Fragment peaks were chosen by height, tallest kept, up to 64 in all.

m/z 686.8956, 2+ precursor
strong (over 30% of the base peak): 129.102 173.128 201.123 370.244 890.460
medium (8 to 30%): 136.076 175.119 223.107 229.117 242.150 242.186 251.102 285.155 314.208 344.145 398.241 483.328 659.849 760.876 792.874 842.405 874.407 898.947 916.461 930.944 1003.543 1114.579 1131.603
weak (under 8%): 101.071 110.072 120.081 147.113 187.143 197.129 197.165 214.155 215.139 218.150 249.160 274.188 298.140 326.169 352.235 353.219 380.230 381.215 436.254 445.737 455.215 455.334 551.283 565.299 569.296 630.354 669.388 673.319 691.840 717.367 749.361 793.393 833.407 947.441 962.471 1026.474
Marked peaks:
mz,ion
147.113,y1
218.150,y2
436.254,y4
565.299,y5
890.460,y8
445.737,y8++
1003.543,y9
1131.603,y10
630.354,y11++
242.186,b2
370.244,b3
483.328,b4
129.102,y1-H2O
201.123,y2-NH3
1114.579,y10-NH3
352.235,b3-H2O
353.219,b3-NH3
455.334,a4
326.169,PLD internal
455.215,PLDE internal
673.319,PLDEFA internal
101.071,imm. Q
120.081,imm. F
Putative peptide: IKQIPLDEFAAK
Estimated probability: 0.99
PTMs: none
Molecular formula: C64H105N15O18
Theoretical neutral mass: 1371.7762 Da
Precursor mass error: +0.3 ppm
Bond coverage: 8 of 11
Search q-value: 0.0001
Order not fixed by the main ion series: P5-D7, F9-A10

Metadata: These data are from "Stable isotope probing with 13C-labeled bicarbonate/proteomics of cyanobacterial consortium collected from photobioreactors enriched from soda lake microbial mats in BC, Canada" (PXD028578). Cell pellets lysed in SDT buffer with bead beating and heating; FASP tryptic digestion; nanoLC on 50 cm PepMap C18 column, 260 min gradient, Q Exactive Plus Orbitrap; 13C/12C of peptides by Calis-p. Sample details: organism: cyanobacterial consortium (Candidatus Phormidium alkaliphilum with heterotrophic bacteria); material: cell pellet; treatment: 13C-bicarbonate (2% 13C); setting: stirred photobioreactor, 16:8 h light:dark. The digesting enzyme was trypsin. Precursor fragmentation: HCD.